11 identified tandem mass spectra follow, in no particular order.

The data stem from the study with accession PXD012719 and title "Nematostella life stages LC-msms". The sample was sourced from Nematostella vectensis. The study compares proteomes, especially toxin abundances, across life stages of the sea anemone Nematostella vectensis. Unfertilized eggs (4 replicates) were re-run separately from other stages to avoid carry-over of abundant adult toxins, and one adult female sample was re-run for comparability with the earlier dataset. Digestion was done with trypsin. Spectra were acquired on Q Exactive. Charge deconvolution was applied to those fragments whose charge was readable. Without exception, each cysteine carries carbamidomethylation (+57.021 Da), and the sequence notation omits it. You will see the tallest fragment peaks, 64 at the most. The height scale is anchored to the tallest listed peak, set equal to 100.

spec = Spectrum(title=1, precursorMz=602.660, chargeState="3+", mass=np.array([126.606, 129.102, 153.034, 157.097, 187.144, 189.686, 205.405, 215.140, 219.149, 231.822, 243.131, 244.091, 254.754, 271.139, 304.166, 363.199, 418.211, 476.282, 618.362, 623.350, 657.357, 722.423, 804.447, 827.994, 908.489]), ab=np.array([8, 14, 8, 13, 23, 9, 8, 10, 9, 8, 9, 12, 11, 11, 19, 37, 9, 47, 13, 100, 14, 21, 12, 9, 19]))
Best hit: TLLEEAIQDAVFLSTR
Estimated confidence: strong
Next best: -
Formula: C80H132N20O27
Fragment assignments: y3 +STR (363.20) | y4 +L (476.28) | y5 +F (623.35) | y6 +V (722.42) | y8 +DA (908.49) | b2 +TL (215.14) | b6 (657.36) | a2 (187.14) | int QD (244.09)

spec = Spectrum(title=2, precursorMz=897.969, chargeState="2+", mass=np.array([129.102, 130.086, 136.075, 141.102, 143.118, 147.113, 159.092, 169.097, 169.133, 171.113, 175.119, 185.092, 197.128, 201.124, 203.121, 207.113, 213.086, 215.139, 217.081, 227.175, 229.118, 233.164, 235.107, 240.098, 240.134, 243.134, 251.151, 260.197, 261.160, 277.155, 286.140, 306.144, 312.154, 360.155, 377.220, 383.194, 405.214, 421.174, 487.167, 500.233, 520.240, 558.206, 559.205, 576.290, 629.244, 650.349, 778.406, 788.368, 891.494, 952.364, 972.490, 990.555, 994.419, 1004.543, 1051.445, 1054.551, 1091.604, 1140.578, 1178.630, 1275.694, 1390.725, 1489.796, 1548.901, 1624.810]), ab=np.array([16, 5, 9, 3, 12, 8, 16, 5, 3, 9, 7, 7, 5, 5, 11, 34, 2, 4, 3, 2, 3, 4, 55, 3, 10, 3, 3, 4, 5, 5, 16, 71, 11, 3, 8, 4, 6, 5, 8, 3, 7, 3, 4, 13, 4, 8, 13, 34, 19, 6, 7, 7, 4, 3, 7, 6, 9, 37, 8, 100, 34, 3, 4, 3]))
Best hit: SFAVDPSTVIQNEFIK
Estimated confidence: very strong
Next best: -
Formula: C82H127N19O26
Fragment assignments: y1 +K (147.11) | y2 +I (260.20) | y5 +NEF (650.35) | y6 +Q (778.41) | y7 +I (891.49) | y8 +V (990.56) | y9 +T (1091.60) | y10 +S (1178.63) | y11 +P (1275.69) | y12 +D (1390.73) | y13 +V (1489.80) | b2 +SF (235.11) | b3 +A (306.14) | b4 +V (405.21) | b5 +D (520.24) | y1-H2O (129.10) | y1-NH3 (130.09) | a2 (207.11) | a4 (377.22) | int AV-CO (143.12) | int AV (171.11) | int PS (185.09) | int TV (201.12) | int DP (213.09) | int FI-CO (233.16) | int FI (261.16) | int AVD (286.14) | int VDP (312.15) | int AVDP (383.19)

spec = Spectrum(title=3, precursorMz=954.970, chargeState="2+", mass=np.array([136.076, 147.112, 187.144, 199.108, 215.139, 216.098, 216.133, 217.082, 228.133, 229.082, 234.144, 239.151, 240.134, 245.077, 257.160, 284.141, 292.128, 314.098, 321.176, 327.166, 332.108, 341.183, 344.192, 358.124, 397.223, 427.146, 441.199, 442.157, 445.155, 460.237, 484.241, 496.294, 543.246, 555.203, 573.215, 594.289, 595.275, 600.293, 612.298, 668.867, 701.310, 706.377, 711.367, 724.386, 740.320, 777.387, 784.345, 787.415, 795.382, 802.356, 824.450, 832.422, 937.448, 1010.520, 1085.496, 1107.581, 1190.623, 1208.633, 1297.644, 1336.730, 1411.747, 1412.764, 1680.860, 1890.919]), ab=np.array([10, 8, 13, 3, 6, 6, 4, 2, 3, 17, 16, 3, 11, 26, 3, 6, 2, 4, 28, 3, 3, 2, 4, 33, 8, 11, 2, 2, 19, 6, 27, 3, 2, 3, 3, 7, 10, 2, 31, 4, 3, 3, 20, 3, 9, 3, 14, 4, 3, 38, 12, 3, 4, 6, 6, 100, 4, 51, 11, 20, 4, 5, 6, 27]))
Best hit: (+42.01)-ADESQKTPWLVQYSSK
Estimated confidence: very strong
Next best: -
Formula: C85H129N21O29
Fragment assignments: y1 +K (147.11) | y2 +S (234.14) | y3 +S (321.18) | y4 +Y (484.24) | y5 +Q (612.30) | y6 +V (711.37) | y7 +L (824.45) | y9 +PW (1107.58) | y10 +T (1208.63) | y11 +K (1336.73) | y11²⁺ (668.87) | y14 +ESQ (1680.86) | b2 +(+42.01)-AD (229.08) | b3 +E (358.12) | b4 +S (445.16) | b5 +Q (573.22) | b6 +K (701.31) | b7 +T (802.36) | b9 +PW (1085.50) | b9²⁺ (543.25) | b11 +LV (1297.64) | y2-H2O (216.13) | y5-H2O (594.29) | y5-NH3 (595.28) | y10-H2O (1190.62) | y12-NH3²⁺ (724.39) | y14-NH3²⁺ (832.42) | b4-H2O (427.15) | b5-H2O (555.20) | b7-H2O (784.35) | b8-H2O²⁺ (441.20) | int TP (199.11) | int SQ (216.10) | int ES (217.08) | int VQ (228.13) | int DE (245.08) | int QK (257.16) | int PW (284.14) | int QY (292.13) | int DES-H2O (314.10) | int DES (332.11) | int SQK (344.19) | int PWL (397.22) | int PWLV (496.29) | int PWLVQY (787.42) | Y immonium (136.08)

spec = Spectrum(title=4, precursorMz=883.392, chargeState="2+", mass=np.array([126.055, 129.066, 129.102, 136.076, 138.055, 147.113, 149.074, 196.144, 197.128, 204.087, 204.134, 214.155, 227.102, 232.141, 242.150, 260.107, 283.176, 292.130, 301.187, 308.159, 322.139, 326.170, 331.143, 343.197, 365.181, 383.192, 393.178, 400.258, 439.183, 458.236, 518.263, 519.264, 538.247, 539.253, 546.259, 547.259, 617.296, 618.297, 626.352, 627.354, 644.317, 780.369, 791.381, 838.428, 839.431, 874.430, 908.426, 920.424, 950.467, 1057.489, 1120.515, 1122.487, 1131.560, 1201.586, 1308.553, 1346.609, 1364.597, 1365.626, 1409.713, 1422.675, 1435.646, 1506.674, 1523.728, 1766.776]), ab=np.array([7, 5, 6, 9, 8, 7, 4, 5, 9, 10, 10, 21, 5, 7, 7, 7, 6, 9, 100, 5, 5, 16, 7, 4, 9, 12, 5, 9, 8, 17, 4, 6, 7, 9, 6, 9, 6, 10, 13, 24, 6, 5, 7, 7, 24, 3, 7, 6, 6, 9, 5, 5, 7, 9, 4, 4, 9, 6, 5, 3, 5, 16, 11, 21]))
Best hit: MQAASGYHEFWPEGR
Estimated confidence: very strong
Next best: -
Formula: C79H108N22O23S
Fragment assignments: y2 +GR (232.14) | y4 +PE (458.24) | y5 +W (644.32) | y6 +F (791.38) | y7 +E (920.42) | y8 +H (1057.49) | y11 +SGY (1364.60) | y12 +A (1435.65) | y13 +A (1506.67) | b2 +MQ (260.11) | b3 +A (331.14) | b10 (1122.49) | b11 +W (1308.55) | y11-H2O (1346.61) | Y immonium (136.08)

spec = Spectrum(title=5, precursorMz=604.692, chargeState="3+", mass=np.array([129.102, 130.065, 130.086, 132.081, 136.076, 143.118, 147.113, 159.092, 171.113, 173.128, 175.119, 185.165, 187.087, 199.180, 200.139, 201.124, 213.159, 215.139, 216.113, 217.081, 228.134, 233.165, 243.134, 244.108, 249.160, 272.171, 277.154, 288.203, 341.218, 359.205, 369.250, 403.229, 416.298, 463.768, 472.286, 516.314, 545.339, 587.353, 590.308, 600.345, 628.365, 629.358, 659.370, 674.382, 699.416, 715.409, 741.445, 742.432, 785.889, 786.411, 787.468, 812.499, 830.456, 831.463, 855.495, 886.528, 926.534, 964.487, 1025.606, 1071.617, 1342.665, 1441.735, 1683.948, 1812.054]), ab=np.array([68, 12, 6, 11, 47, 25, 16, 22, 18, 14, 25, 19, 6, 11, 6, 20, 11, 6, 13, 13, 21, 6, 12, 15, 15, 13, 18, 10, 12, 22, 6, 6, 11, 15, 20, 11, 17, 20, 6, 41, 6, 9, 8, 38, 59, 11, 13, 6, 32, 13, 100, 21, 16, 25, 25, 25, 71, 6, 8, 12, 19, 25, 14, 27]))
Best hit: KLSLEGINAVLEELRK
Estimated confidence: very strong
Next best: -
Formula: C80H142N22O25
Fragment assignments: y1 +K (147.11) | y3 +LR (416.30) | y4 +E (545.34) | y5 +E (674.38) | y6 +L (787.47) | y7 +V (886.53) | y9 +NA (1071.62) | y13²⁺ (742.43) | y15 +LS (1683.95) | b6 (628.37) | b7 +I (741.45) | b8 +N (855.50) | b9 +A (926.53) | b9²⁺ (463.77) | b10 +V (1025.61) | y1-H2O (129.10) | y1-NH3 (130.09) | y3-NH3²⁺ (200.14) | prec (1812.05)

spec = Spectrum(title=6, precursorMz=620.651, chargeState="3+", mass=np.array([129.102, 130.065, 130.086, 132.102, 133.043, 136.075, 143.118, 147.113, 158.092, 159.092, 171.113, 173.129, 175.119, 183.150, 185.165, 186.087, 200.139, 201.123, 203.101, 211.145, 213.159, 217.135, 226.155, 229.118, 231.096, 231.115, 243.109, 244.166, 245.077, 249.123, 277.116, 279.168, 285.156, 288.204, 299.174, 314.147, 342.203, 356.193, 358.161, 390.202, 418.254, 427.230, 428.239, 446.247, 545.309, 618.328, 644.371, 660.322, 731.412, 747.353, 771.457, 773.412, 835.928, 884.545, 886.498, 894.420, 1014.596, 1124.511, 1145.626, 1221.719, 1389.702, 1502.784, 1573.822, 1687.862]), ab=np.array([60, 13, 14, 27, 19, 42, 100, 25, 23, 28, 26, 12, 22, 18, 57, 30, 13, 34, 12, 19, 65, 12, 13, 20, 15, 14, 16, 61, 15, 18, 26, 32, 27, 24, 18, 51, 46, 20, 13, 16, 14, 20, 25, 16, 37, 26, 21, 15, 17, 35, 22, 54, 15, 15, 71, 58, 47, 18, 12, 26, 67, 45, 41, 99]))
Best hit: ANQLPLVTEFSDETAPK
Estimated confidence: very strong
Next best: -
Formula: C82H130N20O29
Fragment assignments: y1 +K (147.11) | y2 +P (244.17) | y6 (660.32) | y7 +S (747.35) | y8 +F (894.42) | y10 +TE (1124.51) | b2 +AN (186.09) | b3 +Q (314.15) | b4 +L (427.23) | y1-H2O (129.10) | y1-NH3 (130.09) | y2-H2O (226.16) | a2 (158.09)

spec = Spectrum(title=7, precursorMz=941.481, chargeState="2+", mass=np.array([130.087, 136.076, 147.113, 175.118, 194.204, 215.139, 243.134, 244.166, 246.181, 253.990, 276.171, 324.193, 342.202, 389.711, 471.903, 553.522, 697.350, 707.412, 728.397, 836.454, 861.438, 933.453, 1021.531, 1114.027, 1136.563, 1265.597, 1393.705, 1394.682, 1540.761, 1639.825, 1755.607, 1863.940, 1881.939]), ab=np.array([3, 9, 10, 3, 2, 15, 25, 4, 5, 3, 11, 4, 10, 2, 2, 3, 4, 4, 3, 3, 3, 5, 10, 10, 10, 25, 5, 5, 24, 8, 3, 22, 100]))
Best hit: ELVFKEDGQEYAQVVK
Estimated confidence: very strong
Next best: -
Formula: C85H132N20O28
Fragment assignments: y1 +K (147.11) | y2 +V (246.18) | y6 (707.41) | y7 +E (836.45) | y9 +GQ (1021.53) | y10 +D (1136.56) | y11 +E (1265.60) | y12 +K (1393.71) | y12²⁺ (697.35) | y13 +F (1540.76) | y14 +V (1639.83) | b2 +EL (243.13) | b3 +V (342.20) | b7 (861.44) | y1-NH3 (130.09) | b3-H2O (324.19) | b6-H2O (728.40) | a2 (215.14) | int FK (276.17) | Y immonium (136.08)

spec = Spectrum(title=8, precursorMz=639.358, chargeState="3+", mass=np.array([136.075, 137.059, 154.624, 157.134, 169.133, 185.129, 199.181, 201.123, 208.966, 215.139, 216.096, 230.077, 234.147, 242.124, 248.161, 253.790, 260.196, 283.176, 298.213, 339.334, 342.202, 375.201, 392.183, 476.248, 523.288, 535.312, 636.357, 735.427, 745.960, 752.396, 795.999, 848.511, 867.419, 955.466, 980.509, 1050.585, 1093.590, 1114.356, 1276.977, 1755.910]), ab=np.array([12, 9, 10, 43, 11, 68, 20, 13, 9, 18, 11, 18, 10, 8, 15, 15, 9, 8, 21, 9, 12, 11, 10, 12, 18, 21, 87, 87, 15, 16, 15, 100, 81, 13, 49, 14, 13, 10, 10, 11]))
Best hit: ELANIAEDVIIVTSSLTK
Estimated confidence: strong
Next best: -
Formula: C84H146N20O30
Fragment assignments: y2 +TK (248.16) | y5 +SSL (535.31) | y6 +T (636.36) | y7 +V (735.43) | y8 +I (848.51) | b9 (955.47) | b5-H2O (523.29) | a2 (215.14)

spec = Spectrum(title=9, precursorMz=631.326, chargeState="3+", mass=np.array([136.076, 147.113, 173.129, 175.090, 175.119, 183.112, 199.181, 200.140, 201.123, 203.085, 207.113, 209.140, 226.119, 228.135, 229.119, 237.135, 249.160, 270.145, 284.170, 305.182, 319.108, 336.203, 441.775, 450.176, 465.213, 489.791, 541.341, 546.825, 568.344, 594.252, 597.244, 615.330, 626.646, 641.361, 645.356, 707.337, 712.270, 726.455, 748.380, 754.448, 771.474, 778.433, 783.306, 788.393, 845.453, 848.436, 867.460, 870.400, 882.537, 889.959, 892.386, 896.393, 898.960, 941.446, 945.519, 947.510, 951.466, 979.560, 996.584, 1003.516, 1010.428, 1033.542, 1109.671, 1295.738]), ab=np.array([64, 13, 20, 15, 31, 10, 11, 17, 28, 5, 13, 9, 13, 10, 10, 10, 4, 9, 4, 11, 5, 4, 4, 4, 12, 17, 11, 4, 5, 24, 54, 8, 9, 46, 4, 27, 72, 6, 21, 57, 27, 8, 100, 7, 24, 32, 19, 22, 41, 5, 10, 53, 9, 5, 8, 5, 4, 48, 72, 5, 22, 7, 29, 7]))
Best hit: LIREELKNLADFCDR
Estimated confidence: very strong
Next best: -
Formula: C81H134N24O26S
Fragment assignments: y1 +R (175.12) | y3 +CD (450.18) | y4 +F (597.24) | y5 +D (712.27) | y6 +A (783.31) | y7 +L (896.39) | y8 +N (1010.43) | y14²⁺ (889.96) | b5 (641.36) | b6 +L (754.45) | b7 +K (882.54) | b7²⁺ (441.78) | b8 +N (996.58) | b9 +L (1109.67) | b11 +AD (1295.74) | b8-NH3 (979.56) | b8-H2O²⁺ (489.79) | b9-NH3²⁺ (546.83) | a2 (199.18) | a6 (726.46) | int NL-CO (200.14) | int NL (228.14)

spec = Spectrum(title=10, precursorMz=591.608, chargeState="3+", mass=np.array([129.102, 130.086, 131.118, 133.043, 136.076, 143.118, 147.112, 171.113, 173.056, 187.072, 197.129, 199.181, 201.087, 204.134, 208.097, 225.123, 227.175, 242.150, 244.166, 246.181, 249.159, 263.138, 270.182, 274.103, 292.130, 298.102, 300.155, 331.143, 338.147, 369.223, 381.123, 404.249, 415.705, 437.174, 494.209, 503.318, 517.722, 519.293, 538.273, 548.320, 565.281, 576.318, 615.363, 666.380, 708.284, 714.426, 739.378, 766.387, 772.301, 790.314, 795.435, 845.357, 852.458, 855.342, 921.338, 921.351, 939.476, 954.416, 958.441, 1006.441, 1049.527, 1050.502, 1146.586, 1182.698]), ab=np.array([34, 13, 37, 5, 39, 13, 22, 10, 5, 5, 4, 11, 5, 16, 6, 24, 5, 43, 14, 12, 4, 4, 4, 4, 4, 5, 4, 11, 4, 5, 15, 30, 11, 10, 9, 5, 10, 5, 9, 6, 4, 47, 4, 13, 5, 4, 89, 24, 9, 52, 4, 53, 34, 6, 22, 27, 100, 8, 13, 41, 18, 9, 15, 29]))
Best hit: CKRDDDMLYGCIVK
Estimated confidence: very strong
Next best: -
Formula: C73H121N21O24S3
Fragment assignments: y1 +K (147.11) | y2 +V (246.18) | y4 +CI (519.29) | y5 +G (576.32) | y6 +Y (739.38) | y7 +L (852.46) | b5²⁺ (338.15) | b6 +D (790.31) | b7 +M (921.35) | b8²⁺ +L (517.72) | y1-H2O (129.10) | y1-NH3 (130.09) | b6-H2O (772.30) | a1 (133.04) | int GCI (331.14) | int YGC (381.12) | Y immonium (136.08)

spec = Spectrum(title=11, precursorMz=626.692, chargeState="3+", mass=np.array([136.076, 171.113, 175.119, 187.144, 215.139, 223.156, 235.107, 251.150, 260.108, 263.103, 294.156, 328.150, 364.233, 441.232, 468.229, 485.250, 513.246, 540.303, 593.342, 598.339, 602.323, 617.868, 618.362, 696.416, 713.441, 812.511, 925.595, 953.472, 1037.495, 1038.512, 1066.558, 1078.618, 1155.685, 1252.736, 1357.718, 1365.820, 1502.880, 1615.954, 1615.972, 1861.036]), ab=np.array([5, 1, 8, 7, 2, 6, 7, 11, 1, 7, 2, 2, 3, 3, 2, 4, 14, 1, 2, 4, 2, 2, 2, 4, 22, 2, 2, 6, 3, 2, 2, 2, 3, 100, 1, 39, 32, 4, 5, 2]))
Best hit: DFLHLPTEIVPATLRR
Estimated confidence: very strong
Next best: -
Formula: C86H140N24O23
Fragment assignments: y1 +R (175.12) | y6 (713.44) | y7 +V (812.51) | y8 +I (925.60) | y10 +TE (1155.69) | y11 +P (1252.74) | y12 +L (1365.82) | y13 +H (1502.88) | y14 +L (1615.97) | b2 +DF (263.10) | b4 +LH (513.25) | b8 (953.47) | b9 +I (1066.56) | y6-NH3 (696.42) | y11-H2O²⁺ (617.87) | y11-NH3²⁺ (618.36) | a2 (235.11) | a4 (485.25) | int TL-CO (187.14) | int TL (215.14) | int LH-CO (223.16) | int LH (251.15) | int PTE (328.15) | int LHL (364.23) | int LPTE (441.23) | int PTEIV (540.30)